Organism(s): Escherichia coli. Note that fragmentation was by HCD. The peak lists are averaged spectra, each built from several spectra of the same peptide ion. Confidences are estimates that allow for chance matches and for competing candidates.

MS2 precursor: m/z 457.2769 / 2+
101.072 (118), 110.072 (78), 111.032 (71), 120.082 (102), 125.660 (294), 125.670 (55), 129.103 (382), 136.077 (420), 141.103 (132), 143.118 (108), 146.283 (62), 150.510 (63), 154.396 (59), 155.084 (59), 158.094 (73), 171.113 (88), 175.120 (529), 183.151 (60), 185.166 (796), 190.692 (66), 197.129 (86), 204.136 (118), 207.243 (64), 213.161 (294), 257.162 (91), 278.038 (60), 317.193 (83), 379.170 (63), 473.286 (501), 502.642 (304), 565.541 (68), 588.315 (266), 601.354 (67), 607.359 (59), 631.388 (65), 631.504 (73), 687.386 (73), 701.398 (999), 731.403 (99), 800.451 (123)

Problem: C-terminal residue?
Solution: R, that is, arginine.

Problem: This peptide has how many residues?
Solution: 9 amino acid residues.

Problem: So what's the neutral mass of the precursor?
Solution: 912.539 Da, which is the difference m/z − 1.00728 multiplied by 2.

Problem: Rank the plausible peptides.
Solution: LVIDGGALR - highly likely, 85%; IVIDQAVR - less likely, 10%

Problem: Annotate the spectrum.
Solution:
y7	701.398
a2	185.166
y1	175.120
y5	473.286
b2	213.161
y6	588.315
y1-NH3	158.094

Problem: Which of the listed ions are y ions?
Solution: y1, y5, y6 and y7.

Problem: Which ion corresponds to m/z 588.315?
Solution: Ion y6 is the peak at m/z 588.315: the last 6 residues (DGGALR), charge 1+.

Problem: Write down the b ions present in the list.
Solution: b2.

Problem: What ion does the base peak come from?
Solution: Identity of m/z 701.398: y7 - the last 7 residues (IDGGALR), charge 1+.